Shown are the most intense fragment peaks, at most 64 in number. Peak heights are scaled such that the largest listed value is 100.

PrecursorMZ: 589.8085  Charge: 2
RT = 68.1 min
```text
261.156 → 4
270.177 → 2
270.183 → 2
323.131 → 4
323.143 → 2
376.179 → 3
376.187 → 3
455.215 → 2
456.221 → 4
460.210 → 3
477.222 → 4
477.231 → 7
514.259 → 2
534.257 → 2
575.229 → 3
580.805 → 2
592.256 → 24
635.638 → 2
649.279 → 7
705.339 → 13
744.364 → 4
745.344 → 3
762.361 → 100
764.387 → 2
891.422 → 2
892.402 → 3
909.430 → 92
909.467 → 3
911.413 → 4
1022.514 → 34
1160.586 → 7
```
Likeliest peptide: FLDTDIGEIR
Chance of being right: 0.90
Next best: none
PTMs: none; Chemical formula: C52H83N13O18; Precursor error: +3.9 ppm; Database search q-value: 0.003; Residues whose order the peaks leave open: F1-L2, E8-R10
Peak identities: 762.361 [b7] | 592.256 [b5] | 705.339 [b6] | 477.231 [b4] | 261.156 [b2] | 376.187 [b3]

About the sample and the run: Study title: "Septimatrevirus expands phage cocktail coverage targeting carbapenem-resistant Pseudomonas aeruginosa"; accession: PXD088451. The enzyme used for digestion was trypsin. Instrument for these spectra: timsTOF HT.